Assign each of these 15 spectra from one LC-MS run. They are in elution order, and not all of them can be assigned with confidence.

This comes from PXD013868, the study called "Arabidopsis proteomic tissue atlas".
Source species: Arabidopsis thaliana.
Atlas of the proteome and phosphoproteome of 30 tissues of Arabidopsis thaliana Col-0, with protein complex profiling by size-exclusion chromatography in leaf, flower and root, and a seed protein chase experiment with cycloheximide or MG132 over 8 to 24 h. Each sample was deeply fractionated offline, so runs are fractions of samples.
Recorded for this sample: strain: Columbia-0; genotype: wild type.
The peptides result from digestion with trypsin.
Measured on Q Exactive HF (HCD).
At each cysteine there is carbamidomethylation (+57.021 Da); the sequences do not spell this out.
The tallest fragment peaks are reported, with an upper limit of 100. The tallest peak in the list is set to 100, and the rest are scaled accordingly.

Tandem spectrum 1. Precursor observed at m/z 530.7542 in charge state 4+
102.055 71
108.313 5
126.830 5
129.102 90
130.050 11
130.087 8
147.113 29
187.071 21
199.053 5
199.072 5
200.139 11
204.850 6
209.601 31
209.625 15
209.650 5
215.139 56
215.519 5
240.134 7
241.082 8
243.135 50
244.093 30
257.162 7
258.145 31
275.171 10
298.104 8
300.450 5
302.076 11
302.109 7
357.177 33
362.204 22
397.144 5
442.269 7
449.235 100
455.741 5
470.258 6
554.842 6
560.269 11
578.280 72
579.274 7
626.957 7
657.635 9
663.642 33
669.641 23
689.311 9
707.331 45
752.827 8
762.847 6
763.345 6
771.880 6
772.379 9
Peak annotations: y_1 +K = 147.113; y_2 +Q = 275.171; y_3 +S = 362.204; y_4 +S = 449.235; y_5 +E = 578.280; y_6 +E = 707.331; y_18 3+ = 669.641; b_2 +IE = 243.135; b_3 +N = 357.177; b_4 +L = 470.258; b_14 2+ = 771.880; y_1-H2O = 129.102; y_1-NH3 = 130.087; y_2-H2O = 257.162; y_2-NH3 = 258.145; y_5-H2O = 560.269; y_6-H2O = 689.311; y_14-H2O 2+ = 752.827; b_14-NH3 2+ = 763.345; a_2 = 215.139; a_4 = 442.269; GE internal = 187.071; EN internal = 244.093; imm. E = 102.055; b_14 2+ 13C = 772.379
First choice: IENLKGEKEGEGEEESSQK
Match probability: 0.99
Molecular formula: C86H142N24O38
Theoretical neutral mass: 2118.9917 Da
Bond coverage: 10 of 18
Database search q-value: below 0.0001

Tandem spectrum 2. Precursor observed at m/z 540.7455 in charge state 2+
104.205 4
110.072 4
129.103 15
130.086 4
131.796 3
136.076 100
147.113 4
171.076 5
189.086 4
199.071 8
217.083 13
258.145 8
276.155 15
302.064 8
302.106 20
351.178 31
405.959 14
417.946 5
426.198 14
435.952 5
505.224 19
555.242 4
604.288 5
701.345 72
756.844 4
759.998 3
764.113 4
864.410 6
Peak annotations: y_1 +K = 147.113; y_2 +E = 276.155; y_4 +ND = 505.224; y_5 +V = 604.288; y_6 +P = 701.345; y_6 2+ = 351.178; y_7 +Y = 864.410; b_2 +ES = 217.083; y_1-H2O = 129.103; y_1-NH3 = 130.086; y_2-H2O = 258.145; b_2-H2O = 199.071; a_2 = 189.086; PVND internal = 426.198; PVNDE internal = 555.242; imm. Y = 136.076
First choice: ESYPVNDEK
Match probability: 0.99
Molecular formula: C46H69N11O19
Theoretical neutral mass: 1079.4771 Da
Bond coverage: 6 of 8
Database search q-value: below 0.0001

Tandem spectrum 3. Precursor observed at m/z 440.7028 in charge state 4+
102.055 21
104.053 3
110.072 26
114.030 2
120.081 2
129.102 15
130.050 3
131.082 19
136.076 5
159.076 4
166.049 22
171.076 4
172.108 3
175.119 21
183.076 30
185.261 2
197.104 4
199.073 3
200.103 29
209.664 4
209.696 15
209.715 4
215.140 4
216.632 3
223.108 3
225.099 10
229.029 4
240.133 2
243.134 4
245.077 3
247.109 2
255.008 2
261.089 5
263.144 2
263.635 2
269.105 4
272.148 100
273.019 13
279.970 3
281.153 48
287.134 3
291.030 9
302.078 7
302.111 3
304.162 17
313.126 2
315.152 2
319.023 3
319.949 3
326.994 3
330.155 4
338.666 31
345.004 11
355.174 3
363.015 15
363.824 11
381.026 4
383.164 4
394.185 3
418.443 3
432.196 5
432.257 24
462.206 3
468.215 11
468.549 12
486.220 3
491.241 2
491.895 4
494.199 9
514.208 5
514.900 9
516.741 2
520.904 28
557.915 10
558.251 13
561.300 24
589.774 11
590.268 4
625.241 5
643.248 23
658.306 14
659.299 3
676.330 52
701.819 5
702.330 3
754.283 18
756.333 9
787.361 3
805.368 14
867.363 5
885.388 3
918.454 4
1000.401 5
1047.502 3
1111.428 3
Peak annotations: y_1 +R = 175.119; y_2 +E = 304.162; y_3 +K = 432.257; y_3 2+ = 216.632; y_4 +E = 561.300; y_4 2+ = 281.153; y_5 +D = 676.330; y_5 2+ = 338.666; b_12 3+ = 486.220; y_2-NH3 = 287.134; y_4-H2O 2+ = 272.148; y_5-NH3 = 659.299; y_5-NH3 2+ = 330.155; imm. E = 102.055; imm. M = 104.053; imm. F = 120.081
First choice: (+42.01)-MGNEKFTSFDEKER
Match probability: 0.90
Molecular formula: C75H114N20O27S
Theoretical neutral mass: 1758.7883 Da
Bond coverage: 5 of 13
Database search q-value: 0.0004
Protein's organism: Arabidopsis thaliana

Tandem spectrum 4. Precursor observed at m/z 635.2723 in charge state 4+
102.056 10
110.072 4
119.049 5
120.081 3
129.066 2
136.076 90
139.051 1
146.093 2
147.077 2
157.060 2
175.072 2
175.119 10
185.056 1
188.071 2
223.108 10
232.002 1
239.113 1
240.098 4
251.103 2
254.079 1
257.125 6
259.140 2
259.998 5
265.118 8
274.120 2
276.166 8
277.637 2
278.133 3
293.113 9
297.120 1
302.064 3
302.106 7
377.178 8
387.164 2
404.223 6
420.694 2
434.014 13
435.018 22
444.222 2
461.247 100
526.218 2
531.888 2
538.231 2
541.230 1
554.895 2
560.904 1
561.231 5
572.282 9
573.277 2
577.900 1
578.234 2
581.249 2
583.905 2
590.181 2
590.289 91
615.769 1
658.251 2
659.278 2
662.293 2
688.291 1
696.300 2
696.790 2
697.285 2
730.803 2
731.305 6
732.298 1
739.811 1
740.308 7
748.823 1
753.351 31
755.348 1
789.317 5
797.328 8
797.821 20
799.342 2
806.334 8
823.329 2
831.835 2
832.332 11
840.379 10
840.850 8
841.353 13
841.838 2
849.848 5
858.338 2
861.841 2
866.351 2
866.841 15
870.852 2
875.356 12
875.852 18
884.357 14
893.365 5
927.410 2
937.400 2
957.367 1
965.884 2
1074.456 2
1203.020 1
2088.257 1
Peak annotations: y_1 +R = 175.119; y_2 +T = 276.166; y_3 +Q = 404.223; y_4 +G = 461.247; y_5 +E = 590.289; y_6 +Y = 753.351; y_6 2+ = 377.178; y_7 +S = 840.379; y_7 2+ = 420.694; y_8 +S = 927.410; b_2 +QQ = 257.125; b_13 2+ = 748.823; b_14 2+ +D = 806.334; b_15 2+ +S = 849.848; b_16 2+ +S = 893.365; y_2-NH3 = 259.140; y_4-NH3 = 444.222; y_5-H2O = 572.282; b_2-H2O = 239.113; b_2-NH3 = 240.098; b_3-NH3 = 387.164; b_5-H2O = 662.293; b_6-H2O = 799.342; b_7-NH3 = 937.400; b_8-NH3 = 1074.456; b_9-NH3 2+ = 581.249; b_12-H2O 2+ = 696.300; b_12-NH3 2+ = 696.790; b_13-H2O 2+ = 739.811; b_13-NH3 2+ = 740.308; b_14-H2O 2+ = 797.328; b_14-NH3 2+ = 797.821; b_15-H2O 2+ = 840.850; b_16-H2O 2+ = 884.357; b_17-H2O 2+ = 965.884; SS-CO internal = 147.077; SS-H2O internal = 157.060; SS internal = 175.072; SY-CO internal = 223.108; SY internal = 251.103; YE-CO internal = 265.118; YE internal = 293.113; EHHH internal = 541.230; imm. E = 102.056; imm. H = 110.072; imm. F = 120.081; imm. Y = 136.076; b_15-H2O 2+ 13C = 841.353
First choice: QQFFEHHHSSSGSDSSYEGQTR
Match probability: 0.90
Molecular formula: C106H148N34O40
Theoretical neutral mass: 2537.0592 Da
Bond coverage: 10 of 21
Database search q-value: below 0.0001

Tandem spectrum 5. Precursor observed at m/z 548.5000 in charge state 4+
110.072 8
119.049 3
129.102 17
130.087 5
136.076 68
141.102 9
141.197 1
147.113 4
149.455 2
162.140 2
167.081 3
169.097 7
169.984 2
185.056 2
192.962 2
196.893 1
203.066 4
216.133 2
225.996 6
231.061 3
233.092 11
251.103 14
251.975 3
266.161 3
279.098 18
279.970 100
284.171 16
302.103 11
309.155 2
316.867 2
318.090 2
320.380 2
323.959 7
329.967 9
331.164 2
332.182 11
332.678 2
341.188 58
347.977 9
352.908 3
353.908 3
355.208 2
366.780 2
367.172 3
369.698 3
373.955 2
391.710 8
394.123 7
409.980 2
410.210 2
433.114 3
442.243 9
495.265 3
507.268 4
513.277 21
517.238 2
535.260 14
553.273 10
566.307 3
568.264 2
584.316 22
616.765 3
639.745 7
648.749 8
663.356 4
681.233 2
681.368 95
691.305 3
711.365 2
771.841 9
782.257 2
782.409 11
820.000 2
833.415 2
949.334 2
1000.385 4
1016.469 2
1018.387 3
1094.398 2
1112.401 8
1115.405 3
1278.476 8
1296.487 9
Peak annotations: y_1 +K = 147.113; y_2 +H = 284.171; y_3 +A = 355.208; y_4 +S = 442.243; y_5 +A = 513.277; y_6 +A = 584.316; y_7 +P = 681.368; y_7 2+ = 341.188; y_8 +T = 782.409; y_8 2+ = 391.710; b_2 +YD = 279.098; b_3 +D = 394.123; b_7 = 782.257; b_10 +SKD = 1112.401; b_12 +PS = 1296.487; b_12 2+ = 648.749; y_1-H2O = 129.102; y_1-NH3 = 130.087; y_2-H2O = 266.161; y_5-H2O = 495.265; y_6-H2O = 566.307; y_7-H2O = 663.356; y_7-H2O 2+ = 332.182; y_7-NH3 2+ = 332.678; b_10-H2O = 1094.398; b_12-H2O = 1278.476; b_12-H2O 2+ = 639.745; a_2 = 251.103; PA-CO internal = 141.102; PA internal = 169.097; DS-H2O internal = 185.056; DS internal = 203.066; SK internal = 216.133; DD internal = 231.061; ASAH internal = 367.172; PAASAH internal = 535.260; imm. H = 110.072; imm. Y = 136.076
First choice: YDDSDDASKDPSITPAASAHK
Match probability: 0.99
Molecular formula: C91H139N25O38
Theoretical neutral mass: 2189.9713 Da
Bond coverage: 13 of 20
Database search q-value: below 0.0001

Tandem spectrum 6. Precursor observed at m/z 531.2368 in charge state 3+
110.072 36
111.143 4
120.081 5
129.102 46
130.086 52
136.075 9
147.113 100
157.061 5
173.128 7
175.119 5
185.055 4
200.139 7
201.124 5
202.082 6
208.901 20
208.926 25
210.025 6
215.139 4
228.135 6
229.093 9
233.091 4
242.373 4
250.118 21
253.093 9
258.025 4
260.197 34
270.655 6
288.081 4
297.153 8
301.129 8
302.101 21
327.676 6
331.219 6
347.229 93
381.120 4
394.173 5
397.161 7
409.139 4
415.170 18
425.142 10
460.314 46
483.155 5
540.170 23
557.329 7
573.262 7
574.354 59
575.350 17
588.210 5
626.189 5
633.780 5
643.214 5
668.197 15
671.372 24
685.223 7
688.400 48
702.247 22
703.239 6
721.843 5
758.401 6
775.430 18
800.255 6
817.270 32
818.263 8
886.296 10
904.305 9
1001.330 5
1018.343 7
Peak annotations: y_1 +K = 147.113; y_2 +I = 260.197; y_3 +S = 347.229; y_4 +L = 460.314; y_5 +N = 574.354; y_6 +N = 688.400; y_7 +S = 775.430; b_3 +NYH = 415.170; b_6 +DGD = 702.247; b_7 +D = 817.270; b_7 2+ = 409.139; b_8 +S = 904.305; b_9 +N = 1018.343; y_1-H2O = 129.102; y_1-NH3 = 130.086; y_5-NH3 = 557.329; y_6-NH3 = 671.372; y_7-NH3 = 758.401; b_3-H2O = 397.161; b_6-NH3 = 685.223; b_7-NH3 = 800.255; b_8-H2O = 886.296; b_9-NH3 = 1001.330; a_2 = 250.118; LS-CO internal = 173.128; NL-CO internal = 200.139; LS internal = 201.124; SN internal = 202.082; NL internal = 228.135; NN internal = 229.093; HD internal = 253.093; DGD internal = 288.081; YH internal = 301.129; HDGD internal = 425.142; imm. H = 110.072; imm. Y = 136.075
First choice: NYHDGDDSNNLSIK
Match probability: 0.99
Molecular formula: C65H98N20O27
Theoretical neutral mass: 1590.6910 Da
Bond coverage: 9 of 13
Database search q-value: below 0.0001

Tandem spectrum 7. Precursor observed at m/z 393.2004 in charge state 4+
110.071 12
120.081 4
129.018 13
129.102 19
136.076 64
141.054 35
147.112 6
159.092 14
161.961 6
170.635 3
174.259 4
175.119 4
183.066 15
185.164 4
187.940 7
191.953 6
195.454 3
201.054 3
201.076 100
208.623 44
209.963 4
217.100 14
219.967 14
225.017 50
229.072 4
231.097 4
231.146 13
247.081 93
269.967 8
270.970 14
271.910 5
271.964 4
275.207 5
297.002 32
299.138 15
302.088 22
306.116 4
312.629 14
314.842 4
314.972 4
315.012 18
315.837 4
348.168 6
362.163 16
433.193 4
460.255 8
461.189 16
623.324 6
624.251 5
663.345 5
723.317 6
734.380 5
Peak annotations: y_1 +K = 147.112; y_2 +K = 275.207; y_3 2+ +W = 231.146; y_5 +SD = 663.345; y_6 +A = 734.380; b_4 = 461.189; b_4 2+ = 231.097; b_5 +Y = 624.251; b_5 2+ = 312.629; b_6 +V = 723.317; b_6 2+ = 362.163; y_1-H2O = 129.102; b_3-H2O = 306.116; a_4 = 433.193; imm. H = 110.071; imm. Y = 136.076; imm. W = 159.092
First choice: HEGHYVIASDWKK
Match probability: 0.99
Molecular formula: C72H104N20O20
Theoretical neutral mass: 1568.7736 Da
Bond coverage: 8 of 12
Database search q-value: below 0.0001
Protein's organism: Arabidopsis thaliana

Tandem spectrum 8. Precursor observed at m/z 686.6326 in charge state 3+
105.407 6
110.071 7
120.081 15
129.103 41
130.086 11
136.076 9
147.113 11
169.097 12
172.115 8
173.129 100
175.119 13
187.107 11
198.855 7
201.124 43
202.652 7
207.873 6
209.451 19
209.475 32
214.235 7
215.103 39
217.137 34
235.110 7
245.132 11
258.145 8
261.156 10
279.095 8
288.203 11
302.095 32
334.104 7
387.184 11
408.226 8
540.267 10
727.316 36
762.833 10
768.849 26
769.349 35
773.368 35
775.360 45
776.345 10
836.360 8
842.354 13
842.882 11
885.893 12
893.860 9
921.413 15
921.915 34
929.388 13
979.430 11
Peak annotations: y_1 +K = 147.113; y_2 +N = 261.156; y_12 2+ = 727.316; y_13 2+ +A = 762.833; y_14 2+ +M(+15.99) = 836.360; y_15 2+ +D = 893.860; y_16 2+ +A = 929.388; b_2 +SL = 201.124; b_4 +AD = 387.184; y_1-H2O = 129.103; y_1-NH3 = 130.086; a_2 = 173.129; ADM(+15.99) internal = 334.104; imm. Y = 136.076
First choice: SLADM(+15.99)APDEAAKYCEENK
Match probability: 0.90
Molecular formula: C84H132N22O34S2
Theoretical neutral mass: 2056.8718 Da
Bond coverage: 7 of 17
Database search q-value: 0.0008
Protein's organism: Arabidopsis thaliana

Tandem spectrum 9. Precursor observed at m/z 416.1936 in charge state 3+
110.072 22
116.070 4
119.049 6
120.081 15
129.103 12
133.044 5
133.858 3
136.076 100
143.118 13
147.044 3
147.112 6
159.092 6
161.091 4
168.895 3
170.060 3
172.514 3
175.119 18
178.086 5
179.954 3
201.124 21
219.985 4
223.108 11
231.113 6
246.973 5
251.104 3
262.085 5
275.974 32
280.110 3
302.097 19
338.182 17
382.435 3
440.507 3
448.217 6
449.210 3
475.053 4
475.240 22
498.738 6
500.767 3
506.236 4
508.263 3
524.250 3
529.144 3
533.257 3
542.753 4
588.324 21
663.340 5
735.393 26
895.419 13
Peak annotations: y_1 +R = 175.119; y_2 +Y = 338.182; y_3 +H = 475.240; y_4 +L = 588.324; y_5 +F = 735.393; y_6 +C = 895.419; y_6 2+ = 448.217; y_7 2+ +T = 498.738; b_2 +YS = 251.104; a_2 = 223.108; TC internal = 262.085; imm. H = 110.072; imm. F = 120.081; imm. C(cam) = 133.044; imm. Y = 136.076
First choice: YSTCFLHYR
Match probability: 0.99
Molecular formula: C57H79N15O15S
Theoretical neutral mass: 1245.5601 Da
Bond coverage: 7 of 8
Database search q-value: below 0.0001

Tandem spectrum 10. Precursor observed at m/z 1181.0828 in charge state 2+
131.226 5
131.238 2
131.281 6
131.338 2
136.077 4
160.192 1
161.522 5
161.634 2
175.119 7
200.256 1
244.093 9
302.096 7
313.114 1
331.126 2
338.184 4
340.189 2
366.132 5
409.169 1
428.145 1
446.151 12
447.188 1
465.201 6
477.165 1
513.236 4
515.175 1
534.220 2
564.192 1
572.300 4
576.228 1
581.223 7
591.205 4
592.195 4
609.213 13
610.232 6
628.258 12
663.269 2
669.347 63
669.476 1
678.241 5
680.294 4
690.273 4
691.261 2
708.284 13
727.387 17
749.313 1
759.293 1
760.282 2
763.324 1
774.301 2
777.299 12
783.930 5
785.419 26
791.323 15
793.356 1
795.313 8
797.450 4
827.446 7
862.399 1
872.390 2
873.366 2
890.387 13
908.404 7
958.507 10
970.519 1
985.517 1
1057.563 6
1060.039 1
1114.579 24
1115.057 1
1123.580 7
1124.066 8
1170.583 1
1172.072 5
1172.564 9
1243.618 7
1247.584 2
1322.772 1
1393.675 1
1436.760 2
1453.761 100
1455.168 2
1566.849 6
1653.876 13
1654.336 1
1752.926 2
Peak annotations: y_1 +R = 175.119; y_2 +Y = 338.184; y_4 +PH = 572.300; y_5 +P = 669.347; y_6 +K = 797.450; y_8 +PY = 1057.563; y_9 +G = 1114.579; y_10 +E = 1243.618; y_12 +PI = 1453.761; y_12 2+ = 727.387; y_13 +I = 1566.849; y_13 2+ = 783.930; y_14 +S = 1653.876; y_14 2+ = 827.446; y_15 +V = 1752.926; y_16 2+ +Y = 958.507; y_19 2+ +QSD = 1123.580; b_2 +DQ = 244.093; b_3 +S = 331.126; b_4 +D = 446.151; b_5 +Y = 609.213; b_6 +V = 708.284; b_7 +S = 795.313; b_8 +I = 908.404; b_11 +PIE = 1247.584; y_12-NH3 = 1436.760; y_19-NH3 2+ = 1115.057; b_3-H2O = 313.114; b_4-H2O = 428.145; b_5-H2O = 591.205; b_5-NH3 = 592.195; b_6-H2O = 690.273; b_6-NH3 = 691.261; b_7-H2O = 777.299; b_8-H2O = 890.387; a_5 = 581.223; a_6 = 680.294; p-H2O 2+ = 1172.072; p-NH3 2+ = 1172.564; PIE internal = 340.189; SDY internal = 366.132; EGPY internal = 447.188; SDYV internal = 465.201; imm. Y = 136.077
First choice: DQSDYVSIPIEGPYKPPHYR
Match probability: 0.99
Molecular formula: C108H157N27O33
Theoretical neutral mass: 2360.1437 Da
Bond coverage: 16 of 19
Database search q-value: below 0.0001

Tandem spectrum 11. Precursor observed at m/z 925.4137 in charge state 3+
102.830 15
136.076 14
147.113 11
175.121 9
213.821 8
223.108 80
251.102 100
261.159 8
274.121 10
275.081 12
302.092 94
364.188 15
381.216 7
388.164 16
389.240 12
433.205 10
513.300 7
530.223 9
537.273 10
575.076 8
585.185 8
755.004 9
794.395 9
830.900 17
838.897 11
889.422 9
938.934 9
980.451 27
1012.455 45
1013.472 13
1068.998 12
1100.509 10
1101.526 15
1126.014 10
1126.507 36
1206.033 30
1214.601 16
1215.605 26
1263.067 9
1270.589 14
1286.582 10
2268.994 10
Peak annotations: y_1 +R = 175.121; y_11 = 1270.589; y_15 2+ = 830.900; y_17 2+ +DT = 938.934; y_18 2+ +M(+15.99) = 1012.455; y_19 2+ +I = 1068.998; y_20 2+ +N = 1126.014; y_21 2+ +C = 1206.033; b_2 +SY = 251.102; b_3 +L = 364.188; y_18-CH4SO 2+ = 980.451; a_2 = 223.108; CN internal = 275.081; imm. Y = 136.076
First choice: SYLCNIM(+15.99)DTPGHVNFSDEMTASLR
Match probability: 0.50
Alternatives: SYLCNIMDTPGHVNFSDEM(+15.99)TASLR (0.35)

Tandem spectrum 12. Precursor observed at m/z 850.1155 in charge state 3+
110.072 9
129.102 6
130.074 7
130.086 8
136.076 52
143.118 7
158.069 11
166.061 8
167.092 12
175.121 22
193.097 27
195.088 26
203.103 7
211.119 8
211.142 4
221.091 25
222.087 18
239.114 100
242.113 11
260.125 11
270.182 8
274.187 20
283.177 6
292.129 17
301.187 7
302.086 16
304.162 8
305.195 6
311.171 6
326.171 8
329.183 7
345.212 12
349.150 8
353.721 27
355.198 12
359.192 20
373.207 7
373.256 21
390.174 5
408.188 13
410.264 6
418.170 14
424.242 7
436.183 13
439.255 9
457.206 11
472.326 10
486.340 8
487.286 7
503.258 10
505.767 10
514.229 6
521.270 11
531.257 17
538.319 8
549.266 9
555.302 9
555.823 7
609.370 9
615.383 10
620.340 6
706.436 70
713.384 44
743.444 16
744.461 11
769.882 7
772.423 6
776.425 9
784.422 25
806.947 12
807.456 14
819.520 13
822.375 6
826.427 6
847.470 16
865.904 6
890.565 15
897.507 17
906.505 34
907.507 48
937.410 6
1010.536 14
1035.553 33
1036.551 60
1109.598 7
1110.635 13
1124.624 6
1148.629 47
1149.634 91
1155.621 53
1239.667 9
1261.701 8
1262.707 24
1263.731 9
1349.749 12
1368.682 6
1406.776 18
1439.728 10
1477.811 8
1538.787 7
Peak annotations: y_3 +PDK = 359.192; y_4 +K = 487.286; y_6 +PE = 713.384; y_7 +A = 784.422; y_8 +L = 897.507; y_10 +NL = 1124.624; y_11 +D = 1239.667; y_11 2+ = 620.340; y_12 +E = 1368.682; y_13 +A = 1439.728; y_14 +V = 1538.787; y_21 2+ = 1155.621; b_2 +TH = 239.114; b_7 = 776.425; b_8 +A = 847.470; b_8 2+ = 424.242; b_9 +Y = 1010.536; b_9 2+ = 505.767; b_10 +V = 1109.598; b_10 2+ = 555.302; b_14 2+ = 769.882; b_15 2+ +L = 826.427; y_1-H2O = 129.102; y_1-NH3 = 130.086; a_2 = 211.119; PDL internal = 326.171; PEK internal = 355.198; PDLL internal = 439.255; imm. H = 110.072; imm. Y = 136.076
First choice: THPDLLVAYVAEDNLLAPEKPDK
Match probability: 0.99
Molecular formula: C115H182N28O37
Theoretical neutral mass: 2547.3221 Da
Bond coverage: 14 of 22
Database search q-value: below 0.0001
Further peaks fit a co-eluting peptide: GYAGSILEYQELVVR (2+, m/z 848.95): y_1 = 175.121; b_2 = 221.091; y_2 = 274.187; b_3 = 292.129; b_4 = 349.150; y_3 = 373.256; b_5 = 436.183; y_4 = 486.340; b_6 = 549.266; y_5 = 615.383; y_6 = 743.444; y_7 = 906.505; y_8 = 1035.553; y_9 = 1148.629

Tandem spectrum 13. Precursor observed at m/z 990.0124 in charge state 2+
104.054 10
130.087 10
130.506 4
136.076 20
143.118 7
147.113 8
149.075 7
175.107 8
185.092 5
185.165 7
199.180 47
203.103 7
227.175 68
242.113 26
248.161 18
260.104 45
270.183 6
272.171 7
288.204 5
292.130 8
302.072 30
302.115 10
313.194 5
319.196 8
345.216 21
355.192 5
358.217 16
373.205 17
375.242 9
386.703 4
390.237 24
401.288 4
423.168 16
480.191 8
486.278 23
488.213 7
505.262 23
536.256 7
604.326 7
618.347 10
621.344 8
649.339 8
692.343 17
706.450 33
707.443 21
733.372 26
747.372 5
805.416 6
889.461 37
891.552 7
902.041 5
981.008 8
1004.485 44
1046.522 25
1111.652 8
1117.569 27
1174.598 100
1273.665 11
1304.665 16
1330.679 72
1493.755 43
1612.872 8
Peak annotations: y_1 +K = 147.113; y_2 +T = 248.161; y_3 +A = 319.196; y_4 +A = 390.237; y_5 +D = 505.262; y_6 +I = 618.347; y_7 +D = 733.372; y_9 +GV = 889.461; y_10 +D = 1004.485; y_11 +L = 1117.569; y_12 +G = 1174.598; y_13 +V = 1273.665; y_14 +G = 1330.679; y_15 +Y = 1493.755; y_15 2+ = 747.372; b_2 +LI = 227.175; b_3 +M = 358.217; b_4 +Q = 486.278; b_5 +Y = 649.339; b_7 +GV = 805.416; y_1-NH3 = 130.087; y_4-NH3 = 373.205; a_2 = 199.180; a_5 = 621.344; p-H2O 2+ = 981.008; VGL internal = 270.183; QY internal = 292.130; MQY internal = 423.168; MQYG internal = 480.191; IMQY internal = 536.256; imm. M = 104.054; imm. Y = 136.076
First choice: LIMQYGVGLDGVDIDAATK
Match probability: 0.99
Molecular formula: C87H143N21O29S
Theoretical neutral mass: 1978.0081 Da
Bond coverage: 16 of 18
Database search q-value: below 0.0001

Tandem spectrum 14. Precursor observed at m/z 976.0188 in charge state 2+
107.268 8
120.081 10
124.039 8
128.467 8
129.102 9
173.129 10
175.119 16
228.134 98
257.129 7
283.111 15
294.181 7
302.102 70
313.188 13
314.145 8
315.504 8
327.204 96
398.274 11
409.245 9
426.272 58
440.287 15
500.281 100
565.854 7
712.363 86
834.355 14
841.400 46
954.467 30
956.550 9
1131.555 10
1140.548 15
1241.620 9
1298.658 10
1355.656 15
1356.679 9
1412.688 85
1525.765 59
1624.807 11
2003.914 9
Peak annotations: y_1 +R = 175.119; y_4 +PID = 500.281; y_6 +PD = 712.363; y_7 +E = 841.400; y_9 +WL = 1140.548; y_10 +T = 1241.620; y_11 +G = 1298.658; y_12 +G = 1355.656; y_13 +G = 1412.688; y_14 +L = 1525.765; y_15 +V = 1624.807; b_2 +LN = 228.134; b_3 +V = 327.204; b_4 +V = 426.272; b_4-NH3 = 409.245; a_4 = 398.274; NVV internal = 313.188
First choice: LNVVLGGGTWLEPDPIDR
Match probability: 0.99
Molecular formula: C88H139N23O27
Theoretical neutral mass: 1950.0211 Da
Bond coverage: 12 of 17
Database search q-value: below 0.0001

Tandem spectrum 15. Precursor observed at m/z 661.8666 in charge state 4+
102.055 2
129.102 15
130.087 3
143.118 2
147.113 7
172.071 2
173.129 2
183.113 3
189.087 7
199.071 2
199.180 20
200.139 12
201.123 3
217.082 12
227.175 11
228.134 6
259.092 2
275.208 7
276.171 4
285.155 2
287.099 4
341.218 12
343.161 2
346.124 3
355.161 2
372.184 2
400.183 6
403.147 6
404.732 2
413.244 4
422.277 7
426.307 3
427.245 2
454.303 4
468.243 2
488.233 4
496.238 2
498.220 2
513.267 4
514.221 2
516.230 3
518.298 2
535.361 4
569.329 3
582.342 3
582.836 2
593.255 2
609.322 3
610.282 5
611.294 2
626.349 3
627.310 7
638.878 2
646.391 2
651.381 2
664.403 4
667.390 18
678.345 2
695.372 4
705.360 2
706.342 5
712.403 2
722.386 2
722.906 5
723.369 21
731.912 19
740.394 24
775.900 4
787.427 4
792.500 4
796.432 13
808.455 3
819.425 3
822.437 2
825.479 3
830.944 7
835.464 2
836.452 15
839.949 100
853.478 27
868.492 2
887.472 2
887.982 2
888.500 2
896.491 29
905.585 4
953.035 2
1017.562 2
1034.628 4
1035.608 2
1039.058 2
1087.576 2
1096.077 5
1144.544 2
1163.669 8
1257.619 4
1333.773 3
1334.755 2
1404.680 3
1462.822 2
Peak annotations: y_1 +K = 147.113; y_2 +K = 275.208; y_3 +F = 422.277; y_4 +I = 535.361; y_5 +E = 664.403; y_6 +K = 792.500; y_7 +L = 905.585; y_8 +E = 1034.628; y_9 +E = 1163.669; y_9 2+ = 582.342; y_10 2+ +I = 638.878; y_11 +G = 1333.773; y_11 2+ = 667.390; y_12 +E = 1462.822; y_12 2+ = 731.912; y_13 2+ +E = 796.432; y_14 2+ +S = 839.949; y_15 2+ +I = 896.491; y_16 2+ +I = 953.035; y_19 2+ +DGN = 1096.077; b_2 +LL = 227.175; b_3 +N = 341.218; b_4 +I = 454.303; b_5 +D = 569.329; b_6 +G = 626.349; b_7 +N = 740.394; b_8 +I = 853.478; y_1-H2O = 129.102; y_1-NH3 = 130.087; y_5-H2O = 646.391; y_12-H2O 2+ = 722.906; y_13-H2O 2+ = 787.427; y_14-H2O 2+ = 830.944; y_15-NH3 2+ = 887.982; b_6-NH3 = 609.322; b_7-H2O = 722.386; b_7-NH3 = 723.369; b_8-H2O = 835.464; b_8-NH3 = 836.452; a_2 = 199.180; a_4 = 426.307; a_7 = 712.403; a_8 = 825.479; GN internal = 172.071; IS-CO internal = 173.129; IS-H2O internal = 183.113; SE-CO internal = 189.087; SE-H2O internal = 199.071; LN-CO internal = 200.139; IS internal = 201.123; SE internal = 217.082; LN internal = 228.134; EE internal = 259.092; FK internal = 276.171; GNI internal = 285.155; DGN internal = 287.099; NID internal = 343.161; SEE internal = 346.124; NIDG internal = 400.183; SEEG internal = 403.147; KEIF internal = 518.298; imm. E = 102.055
First choice: LLNIDGNIISEEGIEELKEIFKK
Match probability: 0.99
Molecular formula: C119H198N28O39
Theoretical neutral mass: 2643.4371 Da
Bond coverage: 21 of 22
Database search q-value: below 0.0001